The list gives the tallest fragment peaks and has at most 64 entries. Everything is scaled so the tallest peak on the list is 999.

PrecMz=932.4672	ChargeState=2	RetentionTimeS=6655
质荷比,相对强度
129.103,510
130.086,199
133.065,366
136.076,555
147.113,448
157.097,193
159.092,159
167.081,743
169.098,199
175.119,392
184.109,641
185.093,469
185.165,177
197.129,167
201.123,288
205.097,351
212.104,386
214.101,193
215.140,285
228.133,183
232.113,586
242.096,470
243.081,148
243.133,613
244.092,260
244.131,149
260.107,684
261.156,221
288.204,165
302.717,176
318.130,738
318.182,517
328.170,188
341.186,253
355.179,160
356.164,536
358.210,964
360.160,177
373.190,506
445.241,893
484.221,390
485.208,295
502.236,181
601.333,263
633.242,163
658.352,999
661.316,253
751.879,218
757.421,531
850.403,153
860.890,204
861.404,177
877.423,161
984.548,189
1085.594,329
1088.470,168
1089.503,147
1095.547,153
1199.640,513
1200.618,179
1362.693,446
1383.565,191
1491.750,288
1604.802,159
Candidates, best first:
1. QMLEYNTNLVGGVSPNK, probability 99%
Intensity explained: 70%; Cleavages seen: 13 of 16; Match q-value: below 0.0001; Protein: Succinate--CoA ligase [ADP/GDP-forming] subunit alpha, mitochondrial (sucl-2, O02642); Position in protein: 53-69; Protein's organism: Caenorhabditis elegans; Residues whose order the peaks leave open: Q1-M2, N8-L9, G12-V13
Annotation:
y1-H2O	129.10
y1-NH3	130.09
imm Y	136.08
y1	147.11
int. VG	157.10
int. SP-H2O	167.08
int. PN-CO	184.11
int. SP	185.09
int. PN	212.10
int. LE-CO	215.14
int. NL	228.13
a2	232.11
b2-H2O	242.10
b2-NH3	243.08
int. LE	243.13
y2-NH3	244.13
b2	260.11
y2	261.16
y3-NH3	341.19
b3-H2O	355.18
b3-NH3	356.16
y3	358.21
b3	373.19
y4	445.24
b4-H2O	484.22
b4-NH3	485.21
b4	502.24
y6	601.33
y7	658.35
y8	757.42
y10	984.55
y11	1085.59
b9-H2O	1089.50
y12	1199.64
y13	1362.69
y14	1491.75

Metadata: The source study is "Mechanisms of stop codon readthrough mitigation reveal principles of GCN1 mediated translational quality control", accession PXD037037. Organisms in this study: Caenorhabditis elegans and Homo sapiens. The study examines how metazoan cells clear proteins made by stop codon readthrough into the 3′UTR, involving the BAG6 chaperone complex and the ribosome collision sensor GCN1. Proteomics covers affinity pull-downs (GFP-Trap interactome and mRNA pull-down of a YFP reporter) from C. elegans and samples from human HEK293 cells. Proteins were cut into peptides with trypsin. Acquired on Q Exactive HF with HCD.